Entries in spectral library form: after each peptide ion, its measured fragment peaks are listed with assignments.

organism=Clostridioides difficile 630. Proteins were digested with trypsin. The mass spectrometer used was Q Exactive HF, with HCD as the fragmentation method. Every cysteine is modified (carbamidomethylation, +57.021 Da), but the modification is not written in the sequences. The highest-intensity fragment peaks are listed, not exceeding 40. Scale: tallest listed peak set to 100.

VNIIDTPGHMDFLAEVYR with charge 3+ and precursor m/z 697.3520
110.072 19 H immonium
120.081 10 F immonium
159.092 59
169.097 13
175.119 13 y1+
186.123 10 a2+
197.092 22 b2-NH3+
199.181 10
200.139 18
201.124 12 internal-ID-CO
214.119 100 b2+
229.118 15 internal-ID
272.175 10
282.181 14
292.141 10 internal-PGH
327.202 17 b3+
395.266 11
415.198 19
437.251 11 y3+
538.210 9 internal-PGHMD
566.293 12 y4+
637.333 17 y5+
640.808 23 y10++
717.848 36 y12++
750.417 11 y6+
752.362 14
753.358 20
768.368 24 y13++
816.875 9 y14-H2O++
865.438 26
866.447 42
882.429 11 y15++
882.931 13 y15++ isotope
897.480 17 y7+
978.526 13
979.531 23
1012.515 35 y8+
1143.551 35 y9+
1337.635 11 y11+
1434.675 16 y12+
Match confidence: 99%